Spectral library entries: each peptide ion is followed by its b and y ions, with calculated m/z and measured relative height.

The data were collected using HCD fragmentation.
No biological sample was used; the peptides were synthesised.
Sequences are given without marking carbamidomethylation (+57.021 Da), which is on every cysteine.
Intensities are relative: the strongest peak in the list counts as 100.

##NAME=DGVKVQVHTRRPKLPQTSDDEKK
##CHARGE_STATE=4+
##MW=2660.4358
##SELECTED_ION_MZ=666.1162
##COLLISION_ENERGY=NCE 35
|| mz || I(rel) || Ion ||
|| 147.113 || 100 || y1 ||
|| 173.056 || 18 || b2 ||
|| 212.106 || 21 || y5+++ ||
|| 272.124 || 7 || b3 ||
|| 275.208 || 50 || y2 ||
|| 363.711 || 6 || b7++ ||
|| 404.250 || 26 || y3 ||
|| 499.287 || 14 || b5 ||
|| 519.277 || 17 || y4 ||
|| 571.341 || 7 || b15+++ ||
|| 614.027 || 9 || b16+++ ||
|| 627.346 || 6 || b6 ||
|| 676.720 || 10 || b18+++ ||
|| 715.063 || 28 || b19+++ ||
|| 721.336 || 8 || y6 ||
|| 721.726 || 17 || y18+++ ||
|| 751.439 || 9 || b13++ ||
|| 753.405 || 43 || b20+++ ||
|| 754.749 || 61 || y19+++ ||
|| 796.419 || 34 || b21+++ ||
|| 797.447 || 69 || y20+++ ||
|| 807.981 || 7 || b14++ ||
|| 822.384 || 13 || y7 ||
|| 839.117 || 9 || b22+++ ||
|| 1072.090 || 20 || b19++ ||
|| 1129.604 || 16 || b20++ ||
|| 1194.125 || 15 || b21++ ||

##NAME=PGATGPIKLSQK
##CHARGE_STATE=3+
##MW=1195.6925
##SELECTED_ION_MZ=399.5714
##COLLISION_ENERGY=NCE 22
|| mz || I(rel) || Ion ||
|| 147.113 || 14 || y1 ||
|| 155.081 || 11 || b2 ||
|| 226.119 || 5 || b3 ||
|| 302.195 || 10 || y5++ ||
|| 327.166 || 6 || b4 ||
|| 362.203 || 9 || y3 ||
|| 384.188 || 15 || b5 ||
|| 475.287 || 20 || y4 ||
|| 486.298 || 10 || y9++ ||
|| 521.816 || 19 || y10++ ||
|| 550.327 || 100 || y11++ ||
|| 594.325 || 17 || b7 ||
|| 603.382 || 15 || y5 ||

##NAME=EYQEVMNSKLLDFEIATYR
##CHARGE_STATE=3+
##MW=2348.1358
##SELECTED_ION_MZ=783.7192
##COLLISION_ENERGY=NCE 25
|| mz || I(rel) || Ion ||
|| 175.119 || 31 || y1 ||
|| 439.230 || 21 || y3 ||
|| 510.267 || 56 || y4 ||
|| 623.351 || 50 || y5 ||
|| 728.396 || 29 || y12++ ||
|| 752.394 || 22 || y6 ||
|| 785.417 || 45 || y13++ ||
|| 850.937 || 100 || y14++ ||
|| 899.462 || 36 || y7 ||
|| 900.472 || 69 || y15++ ||
|| 964.993 || 89 || y16++ ||
|| 1014.489 || 79 || y8 ||
|| 1029.022 || 30 || y17++ ||
|| 1127.573 || 33 || y9 ||
|| 1240.657 || 30 || y10 ||

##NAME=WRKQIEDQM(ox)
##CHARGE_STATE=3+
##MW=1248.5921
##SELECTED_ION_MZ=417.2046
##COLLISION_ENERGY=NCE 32
|| mz || I(rel) || Ion ||
|| 166.053 || 100 || y1 ||
|| 236.145 || 9 || b3++ ||
|| 300.174 || 28 || b4++ ||
|| 343.188 || 22 || b2 ||
|| 356.716 || 11 || b5++ ||
|| 421.238 || 19 || b6++ ||
|| 471.283 || 40 || b3 ||
|| 478.751 || 71 || b7++ ||
|| 599.341 || 24 || b4 ||
|| 712.425 || 17 || b5 ||
|| 841.468 || 12 || b6 ||
|| 956.495 || 12 || b7 ||

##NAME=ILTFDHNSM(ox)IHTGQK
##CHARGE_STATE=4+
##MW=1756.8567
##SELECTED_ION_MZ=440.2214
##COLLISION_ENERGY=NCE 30
|| mz || I(rel) || Ion ||
|| 147.113 || 55 || y1 ||
|| 227.175 || 36 || b2 ||
|| 275.171 || 4 || y2 ||
|| 285.653 || 20 || y5++ ||
|| 332.193 || 24 || y3 ||
|| 342.195 || 5 || y6++ ||
|| 364.192 || 2 || b6++ ||
|| 390.189 || 21 || y10+++ ||
|| 428.531 || 18 || y11+++ ||
|| 433.241 || 71 || y4 ||
|| 459.229 || 12 || y8++ ||
|| 477.554 || 33 || y12+++ ||
|| 511.237 || 100 || y13+++ ||
|| 516.251 || 17 || y9++ ||
|| 548.931 || 28 || y14+++ ||
|| 570.299 || 56 || y5 ||
|| 584.780 || 63 || y10++ ||
|| 642.294 || 57 || y11++ ||
|| 683.383 || 17 || y6 ||
|| 715.828 || 45 || y12++ ||
|| 766.352 || 29 || y13++ ||
|| 917.451 || 13 || y8 ||
|| 1031.494 || 19 || y9 ||

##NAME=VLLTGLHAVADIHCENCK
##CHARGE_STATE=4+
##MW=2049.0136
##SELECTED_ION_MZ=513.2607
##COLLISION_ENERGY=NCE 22
|| mz || I(rel) || Ion ||
|| 147.113 || 1 || y1 ||
|| 213.160 || 18 || b2 ||
|| 326.244 || 1 || b3 ||
|| 424.163 || 2 || y6++ ||
|| 480.705 || 20 || y7++ ||
|| 485.215 || 1 || y12+++ ||
|| 522.910 || 1 || y13+++ ||
|| 541.917 || 4 || y14+++ ||
|| 545.816 || 1 || b11++ ||
|| 550.229 || 1 || y4 ||
|| 573.737 || 1 || y9++ ||
|| 575.600 || 18 || y15+++ ||
|| 613.294 || 100 || y16+++ ||
|| 623.271 || 1 || y10++ ||
|| 650.989 || 24 || y17+++ ||
|| 658.790 || 2 || y11++ ||
|| 710.260 || 2 || y5 ||
|| 727.319 || 3 || y12++ ||
|| 812.372 || 2 || y14++ ||
|| 847.319 || 1 || y6 ||
|| 862.896 || 2 || y15++ ||

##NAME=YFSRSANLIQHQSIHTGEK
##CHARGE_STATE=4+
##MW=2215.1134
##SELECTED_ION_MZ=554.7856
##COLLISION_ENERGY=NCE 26
|| mz || I(rel) || Ion ||
|| 147.113 || 6 || y1 ||
|| 286.145 || 2 || y5++ ||
|| 311.139 || 3 || b2 ||
|| 413.696 || 2 || b7++ ||
|| 434.225 || 3 || y4 ||
|| 464.253 || 3 || y12+++ ||
|| 470.238 || 8 || b8++ ||
|| 518.762 || 15 || y9++ ||
|| 549.286 || 2 || b14+++ ||
|| 554.272 || 100 || b4 ||
|| 554.957 || 23 || y15+++ ||
|| 571.283 || 2 || y5 ||
|| 582.791 || 13 || y10++ ||
|| 636.001 || 99 || y17+++ ||
|| 639.333 || 21 || y11++ ||
|| 659.339 || 3 || b11++ ||
|| 685.024 || 81 || y18+++ ||
|| 690.677 || 11 || b18+++ ||
|| 695.875 || 3 || y12++ ||
|| 752.897 || 4 || y13++ ||
|| 771.400 || 3 || y7 ||
|| 823.426 || 2 || b14++ ||
|| 826.384 || 11 || b7 ||
|| 939.468 || 13 || b8 ||
|| 1052.552 || 3 || b9 ||

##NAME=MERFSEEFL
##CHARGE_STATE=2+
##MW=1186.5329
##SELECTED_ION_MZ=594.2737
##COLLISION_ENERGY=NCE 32
|| mz || I(rel) || Ion ||
|| 132.102 || 19 || y1 ||
|| 261.090 || 1 || b2 ||
|| 279.170 || 20 || y2 ||
|| 390.671 || 2 || b6++ ||
|| 417.191 || 6 || b3 ||
|| 455.192 || 4 || b7++ ||
|| 537.255 || 2 || y4 ||
|| 564.260 || 2 || b4 ||
|| 651.292 || 4 || b5 ||
|| 780.334 || 24 || b6 ||
|| 909.377 || 100 || b7 ||
|| 927.457 || 3 || y7 ||
|| 1056.446 || 22 || b8 ||

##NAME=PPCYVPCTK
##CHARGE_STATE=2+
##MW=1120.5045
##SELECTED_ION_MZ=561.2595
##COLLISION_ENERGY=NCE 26
|| mz || I(rel) || Ion ||
|| 147.113 || 8 || y1 ||
|| 195.113 || 3 || b2 ||
|| 248.160 || 10 || y2 ||
|| 355.143 || 3 || b3 ||
|| 408.191 || 2 || y3 ||
|| 464.207 || 7 || y7++ ||
|| 505.244 || 32 || y4 ||
|| 512.733 || 100 || y8++ ||
|| 518.207 || 4 || b4 ||
|| 604.312 || 6 || y5 ||
|| 617.275 || 27 || b5 ||
|| 714.328 || 1 || b6 ||
|| 767.376 || 8 || y6 ||
|| 874.359 || 9 || b7 ||
|| 927.406 || 10 || y7 ||
|| 975.406 || 5 || b8 ||
|| 1024.459 || 11 || y8 ||